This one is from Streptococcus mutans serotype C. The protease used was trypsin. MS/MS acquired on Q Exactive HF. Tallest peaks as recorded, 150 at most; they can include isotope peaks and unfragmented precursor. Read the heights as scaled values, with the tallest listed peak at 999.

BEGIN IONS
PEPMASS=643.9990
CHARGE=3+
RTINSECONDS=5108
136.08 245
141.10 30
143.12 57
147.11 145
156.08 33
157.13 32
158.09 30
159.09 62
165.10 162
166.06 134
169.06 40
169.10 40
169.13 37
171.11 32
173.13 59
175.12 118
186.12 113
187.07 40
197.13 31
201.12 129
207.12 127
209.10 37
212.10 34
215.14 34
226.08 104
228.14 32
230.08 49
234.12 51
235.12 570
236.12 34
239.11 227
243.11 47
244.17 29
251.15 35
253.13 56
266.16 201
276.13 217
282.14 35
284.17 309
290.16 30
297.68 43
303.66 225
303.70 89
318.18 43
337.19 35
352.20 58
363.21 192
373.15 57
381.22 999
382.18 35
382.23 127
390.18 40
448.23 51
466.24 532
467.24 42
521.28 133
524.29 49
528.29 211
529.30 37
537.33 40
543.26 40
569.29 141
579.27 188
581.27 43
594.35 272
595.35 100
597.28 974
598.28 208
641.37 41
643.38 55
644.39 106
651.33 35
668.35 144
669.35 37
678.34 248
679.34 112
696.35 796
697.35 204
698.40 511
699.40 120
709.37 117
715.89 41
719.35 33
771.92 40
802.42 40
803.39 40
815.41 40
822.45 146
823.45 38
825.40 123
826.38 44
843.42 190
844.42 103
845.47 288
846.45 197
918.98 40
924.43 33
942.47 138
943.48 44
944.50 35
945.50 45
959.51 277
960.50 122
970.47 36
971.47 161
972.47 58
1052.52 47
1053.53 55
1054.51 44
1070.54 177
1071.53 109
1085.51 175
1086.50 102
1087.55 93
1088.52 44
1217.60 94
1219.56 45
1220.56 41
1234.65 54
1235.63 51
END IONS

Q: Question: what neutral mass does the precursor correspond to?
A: 1928.975 Da, the result of (m/z minus 1.00728) times 3.

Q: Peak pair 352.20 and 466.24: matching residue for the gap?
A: Gap of 114.04 observed, consistent with residue mass 114.04 for asparagine (N).

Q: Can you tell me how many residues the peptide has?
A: It contains 16 residues.

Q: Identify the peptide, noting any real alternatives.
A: HTLNMVFQNFGLFPHK [high, 99%]

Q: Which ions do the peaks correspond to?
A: 143.12 internal GL-CO, 147.11 y1+, 171.11 internal GL, 197.13 internal TL-H2O, 207.12 internal PH-CO, 215.14 internal TL, 228.14 internal LN, 235.12 internal PH, 236.12 internal PH isotope, 239.11 b2+, 243.11 internal QN, 266.16 y2-H2O+, 276.13 internal FQ, 284.17 y2+, 318.18 internal FGL, 352.20 b3+, 363.21 y3-H2O+, 381.22 y3+, 382.23 y3+ isotope, 390.18 internal FQN, 448.23 b4-H2O+, 466.24 b4+, 467.24 b4+ isotope, 528.29 y4+, 529.30 y4+ isotope, 543.26 b9++, 569.29 a5+, 579.27 b5-H2O+, 597.28 b5+, 598.28 b5+ isotope, 641.37 y5+, 678.34 b6-H2O+, 679.34 b6-H2O+ isotope, 696.35 b6+, 697.35 b6+ isotope, 698.40 y6+, 825.40 b7-H2O+, 843.42 b7+, 844.42 b7+ isotope, 845.47 y7+, 846.45 y14++, 943.48 a8+, 959.51 y8+, 971.47 b8+, 972.47 b8+ isotope, 1070.54 y9-NH3+, 1217.60 y10-NH3+, 1234.65 y10+

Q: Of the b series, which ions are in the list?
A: b2, b3, b4, b5, b6, b7, b8 and b9.

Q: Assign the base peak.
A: That's y3+ at m/z 381.22, in other words the last 3 residues (PHK), charge 1+.